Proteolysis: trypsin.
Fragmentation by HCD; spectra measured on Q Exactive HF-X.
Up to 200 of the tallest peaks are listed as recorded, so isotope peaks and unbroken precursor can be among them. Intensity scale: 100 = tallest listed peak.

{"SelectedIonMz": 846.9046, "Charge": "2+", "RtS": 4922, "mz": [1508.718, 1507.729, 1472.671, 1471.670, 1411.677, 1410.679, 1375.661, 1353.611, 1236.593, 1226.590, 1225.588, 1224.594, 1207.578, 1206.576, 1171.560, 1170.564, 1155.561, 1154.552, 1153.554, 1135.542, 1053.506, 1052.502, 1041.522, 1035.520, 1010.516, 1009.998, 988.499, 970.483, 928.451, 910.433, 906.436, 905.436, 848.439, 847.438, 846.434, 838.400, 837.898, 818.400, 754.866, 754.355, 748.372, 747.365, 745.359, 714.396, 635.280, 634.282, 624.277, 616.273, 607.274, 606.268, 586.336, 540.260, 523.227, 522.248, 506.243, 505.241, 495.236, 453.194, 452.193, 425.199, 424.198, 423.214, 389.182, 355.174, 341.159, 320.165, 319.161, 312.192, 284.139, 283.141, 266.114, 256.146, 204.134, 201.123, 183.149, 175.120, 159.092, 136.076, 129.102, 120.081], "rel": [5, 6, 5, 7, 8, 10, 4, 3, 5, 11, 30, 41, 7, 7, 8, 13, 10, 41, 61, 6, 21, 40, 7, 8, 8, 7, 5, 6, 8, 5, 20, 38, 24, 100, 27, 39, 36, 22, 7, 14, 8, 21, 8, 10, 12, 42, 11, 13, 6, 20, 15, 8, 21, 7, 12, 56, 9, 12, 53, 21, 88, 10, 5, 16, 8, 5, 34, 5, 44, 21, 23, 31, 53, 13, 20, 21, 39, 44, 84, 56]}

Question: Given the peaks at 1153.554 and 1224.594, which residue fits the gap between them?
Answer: The two peaks differ by 71.040; this matches alanine (A), residue mass 71.037.

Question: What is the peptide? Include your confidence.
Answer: {"QGPWATFSAIEWDGK": "firm, 99%"}

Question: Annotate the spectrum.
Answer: y2 = 204.134 | y3 = 319.161 | y4 = 505.241 | y5 = 634.282 | y6 = 747.365 | y7 = 818.400 | y8 = 905.436 | y9 = 1052.502 | y10 = 1153.554 | y11 = 1224.594 | y12 = 1410.679 | y13 = 1507.729 | y13^2 = 754.355 | b3 = 283.141 | b5 = 540.260 | y1-H2O = 129.102 | y5-H2O = 616.273 | y10-H2O = 1135.542 | y11-H2O = 1206.576 | y11-NH3 = 1207.578 | y13-H2O^2 = 745.359 | b3-NH3 = 266.114 | b4-NH3 = 452.193 | b5-H2O = 522.248 | b5-NH3 = 523.227 | b6-NH3 = 624.277 | b10-H2O = 1041.522 | b11-H2O = 1170.564 | b13-H2O = 1471.670 | p-H2O^2 = 837.898 | internal-PW-CO = 256.146 | internal-PW = 284.139 | internal-GPW = 341.159 | internal-PWA = 355.174 | internal-WATF = 506.243 | F immonium = 120.081 | W immonium = 159.092 | y3 iso1 = 320.165 | b4-NH3 iso1 = 453.194 | y5 iso1 = 635.280 | y6 iso1 = 748.372 | p-H2O^2 iso1 = 838.400 | y8 iso1 = 906.436 | y9 iso1 = 1053.506 | y10 iso1 = 1154.552 | y10 iso2 = 1155.561 | b11-H2O iso1 = 1171.560 | y11 iso1 = 1225.588 | y11 iso2 = 1226.590 | y12 iso1 = 1411.677 | b13-H2O iso1 = 1472.671

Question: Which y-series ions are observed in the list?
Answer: y2, y3, y4, y5, y6, y7, y8, y9, y10, y11, y12 and y13.

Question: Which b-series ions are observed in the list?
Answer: b3 and b5.

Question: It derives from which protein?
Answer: Structural maintenance of chromosomes flexible hinge domain-containing protein 1 (Smchd1, Q6P5D8), residues 593 to 607.